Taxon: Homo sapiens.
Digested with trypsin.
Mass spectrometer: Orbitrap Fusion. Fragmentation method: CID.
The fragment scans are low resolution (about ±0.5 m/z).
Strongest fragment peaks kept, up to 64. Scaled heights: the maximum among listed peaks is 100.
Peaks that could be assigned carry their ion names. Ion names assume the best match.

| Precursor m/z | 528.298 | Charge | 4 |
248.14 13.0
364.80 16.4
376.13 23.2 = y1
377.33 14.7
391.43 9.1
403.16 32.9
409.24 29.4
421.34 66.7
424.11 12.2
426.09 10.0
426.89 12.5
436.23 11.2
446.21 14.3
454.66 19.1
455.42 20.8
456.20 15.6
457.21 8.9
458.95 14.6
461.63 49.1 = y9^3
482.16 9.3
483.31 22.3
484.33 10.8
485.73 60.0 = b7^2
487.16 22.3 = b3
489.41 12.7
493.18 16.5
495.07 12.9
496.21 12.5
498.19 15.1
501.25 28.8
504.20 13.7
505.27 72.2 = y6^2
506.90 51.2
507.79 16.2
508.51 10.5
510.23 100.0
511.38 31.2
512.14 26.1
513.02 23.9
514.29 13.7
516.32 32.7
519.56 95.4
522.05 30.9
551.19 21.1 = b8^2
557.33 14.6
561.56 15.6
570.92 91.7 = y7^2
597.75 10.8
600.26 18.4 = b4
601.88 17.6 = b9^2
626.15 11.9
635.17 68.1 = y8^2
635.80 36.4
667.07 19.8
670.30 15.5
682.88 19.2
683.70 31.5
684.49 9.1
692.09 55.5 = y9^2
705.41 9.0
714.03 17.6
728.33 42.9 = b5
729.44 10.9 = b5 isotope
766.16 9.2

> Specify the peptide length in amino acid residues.
It has 14 residues.

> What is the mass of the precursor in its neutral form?
2109.163 Da, from (m/z − 1.00728) × 4.

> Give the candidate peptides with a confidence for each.
[TMT6plex]-AADLQLEMTQK[Acetyl]PHK[TMT6plex]
Certainty: near certain